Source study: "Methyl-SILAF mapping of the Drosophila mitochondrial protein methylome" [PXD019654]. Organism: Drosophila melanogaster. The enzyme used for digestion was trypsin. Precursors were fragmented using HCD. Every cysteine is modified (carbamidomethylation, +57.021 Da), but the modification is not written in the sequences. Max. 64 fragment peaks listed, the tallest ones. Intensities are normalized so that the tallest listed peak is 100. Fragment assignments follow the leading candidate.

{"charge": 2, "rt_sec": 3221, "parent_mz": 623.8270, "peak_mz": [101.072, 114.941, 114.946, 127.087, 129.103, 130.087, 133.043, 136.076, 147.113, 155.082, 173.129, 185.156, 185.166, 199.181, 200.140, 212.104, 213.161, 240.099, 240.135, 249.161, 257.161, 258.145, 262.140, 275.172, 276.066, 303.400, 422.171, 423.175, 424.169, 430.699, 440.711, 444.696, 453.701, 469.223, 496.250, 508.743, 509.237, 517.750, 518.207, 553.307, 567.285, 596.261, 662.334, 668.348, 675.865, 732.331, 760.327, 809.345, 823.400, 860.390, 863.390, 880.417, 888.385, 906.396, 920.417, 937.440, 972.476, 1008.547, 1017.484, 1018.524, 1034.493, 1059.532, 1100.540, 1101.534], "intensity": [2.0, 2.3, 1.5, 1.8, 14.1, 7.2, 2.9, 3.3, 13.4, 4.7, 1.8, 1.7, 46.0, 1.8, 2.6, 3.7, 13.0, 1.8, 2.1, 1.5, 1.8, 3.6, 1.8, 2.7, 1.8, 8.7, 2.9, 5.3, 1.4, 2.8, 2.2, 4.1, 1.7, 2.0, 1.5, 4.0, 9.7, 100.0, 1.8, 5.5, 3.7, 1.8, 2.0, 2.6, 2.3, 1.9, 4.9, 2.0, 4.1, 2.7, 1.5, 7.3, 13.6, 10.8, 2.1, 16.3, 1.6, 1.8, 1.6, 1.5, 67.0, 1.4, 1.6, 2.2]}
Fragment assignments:
y1 +K: 147.11
y2 +Q: 275.17
y7: 823.40
y8 +G: 880.42
y8²⁺: 440.71
y9 +G: 937.44
y9²⁺: 469.22
y10 +P: 1034.49
y10²⁺: 517.75
y11²⁺ +V: 567.29
b2 +LV: 213.16
b10: 972.48
b11 +Q: 1100.54
y1-H2O: 129.10
y1-NH3: 130.09
y2-H2O: 257.16
y2-NH3: 258.15
y8-NH3: 863.39
y9-NH3: 920.42
y10-H2O²⁺: 508.74
y10-NH3²⁺: 509.24
a2: 185.17
int PG-CO: 127.09
int PG: 155.08
int PGG: 212.10
imm. Q: 101.07
b11 M+1: 1101.53
Likeliest peptide: LVPGGPTEQAQK with a sodium ion in place of a proton (+21.982 Da) (unlocalised)
Probability: 90%
Other possibilities: none in contention
Organism: Drosophila melanogaster
Measured neutral mass: 1245.639 Da